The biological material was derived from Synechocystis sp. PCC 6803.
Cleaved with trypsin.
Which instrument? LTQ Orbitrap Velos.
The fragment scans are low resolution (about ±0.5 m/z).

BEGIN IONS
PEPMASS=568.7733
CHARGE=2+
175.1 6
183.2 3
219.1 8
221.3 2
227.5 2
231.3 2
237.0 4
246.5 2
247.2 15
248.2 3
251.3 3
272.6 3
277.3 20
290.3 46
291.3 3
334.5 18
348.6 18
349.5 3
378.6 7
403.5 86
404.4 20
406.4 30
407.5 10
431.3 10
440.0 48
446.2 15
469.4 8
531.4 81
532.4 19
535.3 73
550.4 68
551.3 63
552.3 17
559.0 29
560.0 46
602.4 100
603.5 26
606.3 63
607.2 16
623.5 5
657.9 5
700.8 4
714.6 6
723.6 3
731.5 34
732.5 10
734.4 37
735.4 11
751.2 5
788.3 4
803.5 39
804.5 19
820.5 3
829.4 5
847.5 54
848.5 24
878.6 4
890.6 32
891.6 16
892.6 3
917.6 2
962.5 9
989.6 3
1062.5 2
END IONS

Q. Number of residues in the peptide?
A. Peptide length = 9 residues.

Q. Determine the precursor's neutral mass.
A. Take the m/z, subtract 1.00728, multiply what remains by 2, and you get 1135.532 Da.

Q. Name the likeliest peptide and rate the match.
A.
1. [-17.0265]-QFFEAQIDR - 0.99

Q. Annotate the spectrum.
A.
- 175.1: y1
- 290.3: y2
- 531.4: y4
- 602.4: y5
- 731.5: y6
- 878.6: y7
- 440.0: y7++
- 406.4: b3
- 535.3: b4
- 606.3: b5
- 734.4: b6
- 847.5: b7
- 962.5: b8
- 829.4: b7-H2O
- 560.0: prec-H2O++
- 407.5: b3 isotope
- 532.4: y4 isotope
- 603.5: y5 isotope
- 607.2: b5 isotope
- 732.5: y6 isotope
- 735.4: b6 isotope
- 848.5: b7 isotope